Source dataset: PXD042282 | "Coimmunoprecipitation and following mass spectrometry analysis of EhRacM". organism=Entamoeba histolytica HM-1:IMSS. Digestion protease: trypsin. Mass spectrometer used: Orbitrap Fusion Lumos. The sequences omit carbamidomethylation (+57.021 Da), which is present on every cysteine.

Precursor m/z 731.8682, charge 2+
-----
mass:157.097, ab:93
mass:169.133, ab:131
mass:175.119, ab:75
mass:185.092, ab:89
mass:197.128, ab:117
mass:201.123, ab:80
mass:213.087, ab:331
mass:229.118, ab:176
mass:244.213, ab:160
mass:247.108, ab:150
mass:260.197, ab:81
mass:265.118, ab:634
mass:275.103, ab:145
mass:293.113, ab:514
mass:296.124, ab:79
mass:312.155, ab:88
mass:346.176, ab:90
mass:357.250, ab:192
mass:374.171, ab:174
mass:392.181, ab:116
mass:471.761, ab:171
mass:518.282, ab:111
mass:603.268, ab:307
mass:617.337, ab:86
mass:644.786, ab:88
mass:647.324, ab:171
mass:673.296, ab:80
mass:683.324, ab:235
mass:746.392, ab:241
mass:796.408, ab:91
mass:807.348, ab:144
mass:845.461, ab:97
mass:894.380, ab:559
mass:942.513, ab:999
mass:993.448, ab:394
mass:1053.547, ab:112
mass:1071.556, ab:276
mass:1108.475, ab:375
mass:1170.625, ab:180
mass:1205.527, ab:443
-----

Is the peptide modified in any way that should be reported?
No.

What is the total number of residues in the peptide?
Length: 12 residues.

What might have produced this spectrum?
EYVEPVVEEEIK
Certainty: almost certain, 99%
Could also be: none

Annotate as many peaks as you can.
169.133 is internal PV-CO; 197.128 is internal PV; 201.123 is internal VE-CO; 229.118 is internal VE; 260.197 is y2; 265.118 is a2; 275.103 is b2-H2O; 293.113 is b2; 374.171 is b3-H2O; 392.181 is b3; 471.761 is y8(2+); 518.282 is y4; 647.324 is y5; 683.324 is internal PVVEEE; 746.392 is y6; 845.461 is y7; 942.513 is y8; 1053.547 is y9-H2O; 1071.556 is y9; 1170.625 is y10

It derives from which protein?
SnoRNA binding protein, putative (EHI_183900, C4MAW3), residues 226 to 237.

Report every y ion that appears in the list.
y2, y4, y5, y6, y7, y8, y9 and y10.